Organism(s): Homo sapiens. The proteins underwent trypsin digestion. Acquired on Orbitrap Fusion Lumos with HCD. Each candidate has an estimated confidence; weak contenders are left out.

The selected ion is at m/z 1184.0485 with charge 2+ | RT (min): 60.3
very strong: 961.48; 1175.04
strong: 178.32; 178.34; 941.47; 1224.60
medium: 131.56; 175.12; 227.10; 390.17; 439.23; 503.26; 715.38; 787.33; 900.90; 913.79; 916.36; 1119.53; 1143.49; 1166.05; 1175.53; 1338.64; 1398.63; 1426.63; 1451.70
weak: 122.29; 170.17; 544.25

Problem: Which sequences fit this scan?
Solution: EGSGDGGRAELNPWPEYIYTR (0.99)

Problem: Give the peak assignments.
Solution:
175.12: y1
227.10: PE internal
390.17: PEY internal
439.23: y3
715.38: y5
787.33: b9
916.36: b10
941.47: y7
961.48: y16(2+)
1119.53: y20(2+)
1143.49: b12
1175.04: precursor-H2O(2+)
1175.53: precursor-NH3(2+)
1224.60: y9
1338.64: y10
1398.63: a14
1426.63: b14
1451.70: y11

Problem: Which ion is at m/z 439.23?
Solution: The ion observed at m/z 439.23 is y3. It represents the last 3 residues (YTR), charge 1+.